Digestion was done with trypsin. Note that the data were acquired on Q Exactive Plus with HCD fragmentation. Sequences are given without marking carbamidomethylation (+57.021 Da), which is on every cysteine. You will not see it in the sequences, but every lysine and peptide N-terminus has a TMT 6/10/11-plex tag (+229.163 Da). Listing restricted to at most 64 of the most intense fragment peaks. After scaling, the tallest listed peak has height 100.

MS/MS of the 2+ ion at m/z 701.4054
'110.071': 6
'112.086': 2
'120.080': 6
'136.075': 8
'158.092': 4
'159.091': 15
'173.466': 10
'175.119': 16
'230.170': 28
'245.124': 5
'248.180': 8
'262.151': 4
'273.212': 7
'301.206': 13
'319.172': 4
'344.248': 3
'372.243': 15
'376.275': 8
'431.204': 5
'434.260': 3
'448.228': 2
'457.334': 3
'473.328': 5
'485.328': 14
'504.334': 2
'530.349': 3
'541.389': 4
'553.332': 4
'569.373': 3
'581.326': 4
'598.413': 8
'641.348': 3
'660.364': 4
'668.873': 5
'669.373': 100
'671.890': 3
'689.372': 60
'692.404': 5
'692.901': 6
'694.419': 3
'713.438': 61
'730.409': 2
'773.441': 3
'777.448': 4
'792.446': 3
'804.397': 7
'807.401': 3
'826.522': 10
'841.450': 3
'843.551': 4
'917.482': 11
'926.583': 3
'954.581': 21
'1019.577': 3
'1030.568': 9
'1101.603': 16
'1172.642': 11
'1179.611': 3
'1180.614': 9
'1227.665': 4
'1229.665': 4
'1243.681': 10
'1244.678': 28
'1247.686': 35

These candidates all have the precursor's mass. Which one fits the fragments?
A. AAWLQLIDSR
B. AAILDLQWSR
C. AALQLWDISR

Answer B: AAILDLQWSR. Count the b and y ions that match: 6 for A, 15 for B and 8 for C.

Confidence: confident, 99%
Fragment annotation: {"713.44": "b5", "689.37": "y5", "230.17": "tag ion", "954.58": "b7", "1101.60": "y9", "175.12": "y1", "159.09": "immonium W", "372.24": "b2", "485.33": "b3", "301.21": "b1", "917.48": "y7", "826.52": "b6", "1030.57": "y8", "598.41": "b4", "804.40": "y6", "273.21": "a1", "692.90": "parent-H2O++ isotope", "431.20": "y3-NH3", "692.40": "parent-H2O++", "245.12": "y2-NH3", "158.09": "y1-NH3", "262.15": "y2", "344.25": "a2", "457.33": "a3", "926.58": "a7", "112.09": "immonium R-NH3", "448.23": "y3"}